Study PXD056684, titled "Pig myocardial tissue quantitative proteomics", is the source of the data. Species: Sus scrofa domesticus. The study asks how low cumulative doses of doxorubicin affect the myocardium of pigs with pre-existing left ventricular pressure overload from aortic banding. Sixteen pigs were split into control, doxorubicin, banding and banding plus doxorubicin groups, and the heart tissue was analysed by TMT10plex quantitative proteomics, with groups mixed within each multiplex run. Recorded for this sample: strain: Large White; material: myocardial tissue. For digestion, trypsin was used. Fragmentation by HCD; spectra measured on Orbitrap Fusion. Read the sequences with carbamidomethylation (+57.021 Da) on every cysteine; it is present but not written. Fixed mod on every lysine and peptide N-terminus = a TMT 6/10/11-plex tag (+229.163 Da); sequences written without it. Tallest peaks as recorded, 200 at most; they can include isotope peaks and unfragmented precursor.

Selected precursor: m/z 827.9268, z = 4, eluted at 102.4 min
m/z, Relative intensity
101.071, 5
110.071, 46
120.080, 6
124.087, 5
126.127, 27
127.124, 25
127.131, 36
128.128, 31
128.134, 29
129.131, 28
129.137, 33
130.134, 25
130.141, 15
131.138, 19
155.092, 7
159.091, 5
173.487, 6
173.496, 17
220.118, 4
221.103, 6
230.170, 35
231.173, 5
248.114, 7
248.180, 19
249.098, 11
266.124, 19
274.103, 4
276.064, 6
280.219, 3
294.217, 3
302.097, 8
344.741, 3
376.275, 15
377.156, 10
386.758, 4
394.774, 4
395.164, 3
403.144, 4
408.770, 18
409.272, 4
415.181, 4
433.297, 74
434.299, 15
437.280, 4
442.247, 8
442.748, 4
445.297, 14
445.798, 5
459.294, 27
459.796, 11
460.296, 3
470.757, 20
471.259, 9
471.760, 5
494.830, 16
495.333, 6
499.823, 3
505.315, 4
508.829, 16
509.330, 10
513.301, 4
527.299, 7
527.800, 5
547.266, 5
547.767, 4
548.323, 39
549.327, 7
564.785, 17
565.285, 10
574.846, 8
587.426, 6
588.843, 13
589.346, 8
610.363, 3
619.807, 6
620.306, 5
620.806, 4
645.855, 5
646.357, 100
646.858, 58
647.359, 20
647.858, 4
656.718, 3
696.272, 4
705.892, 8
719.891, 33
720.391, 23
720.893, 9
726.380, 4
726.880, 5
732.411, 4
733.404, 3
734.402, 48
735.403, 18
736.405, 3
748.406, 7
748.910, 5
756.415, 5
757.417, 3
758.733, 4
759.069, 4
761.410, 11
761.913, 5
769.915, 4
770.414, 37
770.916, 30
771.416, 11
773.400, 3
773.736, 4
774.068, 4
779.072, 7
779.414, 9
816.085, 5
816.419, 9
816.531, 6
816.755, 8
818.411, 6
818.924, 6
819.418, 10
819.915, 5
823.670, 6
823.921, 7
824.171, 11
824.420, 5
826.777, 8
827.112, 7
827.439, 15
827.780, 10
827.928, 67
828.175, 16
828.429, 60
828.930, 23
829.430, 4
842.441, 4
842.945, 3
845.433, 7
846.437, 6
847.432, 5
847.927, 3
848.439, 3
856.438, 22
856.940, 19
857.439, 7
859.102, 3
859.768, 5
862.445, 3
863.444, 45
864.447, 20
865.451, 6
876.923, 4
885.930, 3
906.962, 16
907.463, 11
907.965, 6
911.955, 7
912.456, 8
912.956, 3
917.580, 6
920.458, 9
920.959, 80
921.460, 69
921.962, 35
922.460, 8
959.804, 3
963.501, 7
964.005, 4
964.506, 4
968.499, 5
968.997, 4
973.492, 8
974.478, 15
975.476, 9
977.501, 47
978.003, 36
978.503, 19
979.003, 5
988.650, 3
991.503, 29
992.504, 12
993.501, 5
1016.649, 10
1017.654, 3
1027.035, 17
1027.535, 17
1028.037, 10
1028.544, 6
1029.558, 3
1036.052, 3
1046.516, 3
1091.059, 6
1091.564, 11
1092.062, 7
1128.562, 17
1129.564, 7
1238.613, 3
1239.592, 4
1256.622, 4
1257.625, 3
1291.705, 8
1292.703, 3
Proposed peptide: KTQTVCDFTN[Deamidated]GELVQHQEWDGK 0.95
Modified residues: deamidation on N10; Chemical formula: C136[13C]12H229N34[15N]3O46S; Calculated monoisotopic mass: 3307.6752 Da; Share of listed intensity explained: 79%; Backbone bonds with an ion: 20 of 21; Order taken from the database: N10-G11
Fragment assignments: 646.357 -> b7++; 920.959 -> b12++; 433.297 -> y2; 921.460 -> b12++ 13C; 827.928 -> prec++++; 646.858 -> b7++ 13C; 734.402 -> y4; 977.501 -> b13++; 110.071 -> imm H; 863.444 -> y5; 548.323 -> y3; 770.414 -> b9++; 127.131 -> reporter ion; 978.003 -> b13++ 13C; 921.962 -> b12++ 13C2; 230.170 -> whole tag; 719.891 -> b8++; 129.137 -> reporter ion; 128.128 -> reporter ion; 770.916 -> b9++ 13C; 128.134 -> reporter ion; 991.503 -> y6; 129.131 -> reporter ion; 459.294 -> b4++; 126.127 -> reporter ion; 130.134 -> reporter ion; 127.124 -> reporter ion; 720.391 -> b8++ 13C; 856.438 -> b11++; 647.359 -> b7++ 13C2; 864.447 -> y5 13C; 856.940 -> b11++ 13C; 978.503 -> b13++ 13C2; 131.138 -> reporter ion; 266.124 -> internal QH; 408.770 -> b3++; 735.403 -> y4 13C; 564.785 -> y7++; 1128.562 -> y7; 1027.535 -> b14++ 13C; 1027.035 -> b14++; 508.829 -> b5++; 828.175 -> prec++++ 13C; 376.275 -> y1; 974.478 -> y6-NH3; 434.299 -> y2 13C; 130.141 -> reporter ion; 588.843 -> b6++; 992.504 -> y6 13C; 1091.564 -> b15++ 13C; 824.171 -> prec-NH3++++ 13C2; 761.410 -> b9-H2O++; 459.796 -> b4++ 13C; 771.416 -> b9++ 13C2; 565.285 -> y7++ 13C; 1028.037 -> b14++ 13C2; 377.156 -> internal HQE-H2O; 819.418 -> b10-NH3++; 1016.649 -> b5; 509.330 -> b5++ 13C; 720.893 -> b8++ 13C2; 975.476 -> y6-NH3 13C; 816.419 -> b17+++ 13C; 816.755 -> b17+++ 13C2; 589.346 -> b6++ 13C; 302.097 -> internal N[Deamidated]GE; 973.492 -> y6-H2O; 922.460 -> b12++ 13C3; 1291.705 -> b7; 912.456 -> b12-H2O++ 13C; 549.327 -> y3 13C; 823.921 -> prec-NH3++++ 13C; 845.433 -> y5-H2O; 1129.564 -> y7 13C; 911.955 -> b12-H2O++; 857.439 -> b11++ 13C2; 1092.062 -> b15++ 13C2; 619.807 -> y8-H2O++; 587.426 -> b1; 120.080 -> imm F; 917.580 -> b4; 816.531 -> b3; 276.064 -> internal CD; 1091.059 -> b15++; 1028.544 -> b14++ 13C3; 865.451 -> y5 13C2; 823.670 -> prec-NH3++++; 846.437 -> y5-H2O 13C; 818.924 -> b10-H2O++; 824.420 -> prec-NH3++++ 13C3; 761.913 -> b9-H2O++ 13C; 620.306 -> y8-H2O++ 13C; 101.071 -> imm Q; 979.003 -> b13++ 13C3; 819.915 -> b10-NH3++ 13C; 231.173 -> whole tag 13C; 993.501 -> y6 13C2; 159.091 -> imm W; 726.880 -> y10-NH3++ 13C; 968.499 -> b13-H2O++; 816.085 -> b17+++; 415.181 -> internal N[Deamidated]GEL; 876.923 -> y13-NH3++; 647.858 -> b7++ 13C3; 409.272 -> b3++ 13C; 773.736 -> b16+++ 13C; 403.144 -> internal TN[Deamidated]GE; 620.806 -> y8-H2O++ 13C2; 726.380 -> y10-NH3++; 774.068 -> b16+++ 13C2; 968.997 -> b13-H2O++ 13C; 1239.592 -> y8-NH3; 274.103 -> internal TN[Deamidated]G; 1256.622 -> y8; 859.102 -> b18+++; 1257.625 -> y8 13C; 988.650 -> a5; 1017.654 -> b5 13C; 1292.703 -> b7 13C; 1238.613 -> y8-H2O; 460.296 -> b4++ 13C2; 395.164 -> internal HQE; 499.823 -> b5-H2O++; 773.400 -> b16+++; 294.217 -> b1++; 344.741 -> b2++; 736.405 -> y4 13C2; 912.956 -> b12-H2O++ 13C2